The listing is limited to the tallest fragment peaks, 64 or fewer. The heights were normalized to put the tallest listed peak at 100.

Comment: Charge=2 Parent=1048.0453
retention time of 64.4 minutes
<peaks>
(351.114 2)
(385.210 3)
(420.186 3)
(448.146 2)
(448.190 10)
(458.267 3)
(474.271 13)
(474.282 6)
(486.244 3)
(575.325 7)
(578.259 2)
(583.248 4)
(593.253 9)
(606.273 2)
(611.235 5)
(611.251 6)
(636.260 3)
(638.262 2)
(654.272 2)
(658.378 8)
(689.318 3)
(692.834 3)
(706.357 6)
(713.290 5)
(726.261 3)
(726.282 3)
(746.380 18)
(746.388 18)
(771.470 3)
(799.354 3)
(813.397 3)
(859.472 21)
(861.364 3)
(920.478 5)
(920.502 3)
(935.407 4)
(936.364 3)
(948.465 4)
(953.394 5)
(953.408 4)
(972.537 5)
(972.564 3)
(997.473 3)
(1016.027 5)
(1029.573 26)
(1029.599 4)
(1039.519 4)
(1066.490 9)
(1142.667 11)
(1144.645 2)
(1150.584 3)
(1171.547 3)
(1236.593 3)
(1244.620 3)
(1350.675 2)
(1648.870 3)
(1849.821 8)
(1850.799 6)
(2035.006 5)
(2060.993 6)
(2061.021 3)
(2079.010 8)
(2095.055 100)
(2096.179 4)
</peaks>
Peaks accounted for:
- y(4), 474.271
- y(5), 575.325
- y(7), 746.388
- y(8), 859.472
- y(9), 972.564
- y(10), 1029.573
- y(11), 1142.667
- b(4), 448.190
- b(5), 611.251
- b(6), 726.282
- b(8), 953.408
- b(9), 1066.490
- b(11), 1236.593
- b(8)-H2O, 935.407
- b(8)-NH3, 936.364
- prec-NH3²⁺, 1039.519
- prec, 2095.055
Ranking:
1) M(ox)SNVYDNILGLIGNTPMVK | very likely
Chemical formula: C91H151N23O29S2
Error: +12.9 ppm
Matched intensity: 55%
Cleavages seen: 10 of 18
Precursor neutral mass: 2094.076 Da

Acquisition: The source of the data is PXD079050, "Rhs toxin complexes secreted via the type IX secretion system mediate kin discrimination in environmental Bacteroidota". The sample was sourced from Chryseobacterium nematophagum. Experimental condition: material: culture supernatant (secreted proteins); time: overnight culture; extract: TCA precipitation. Proteolysis: trypsin. MS used: timsTOF HT.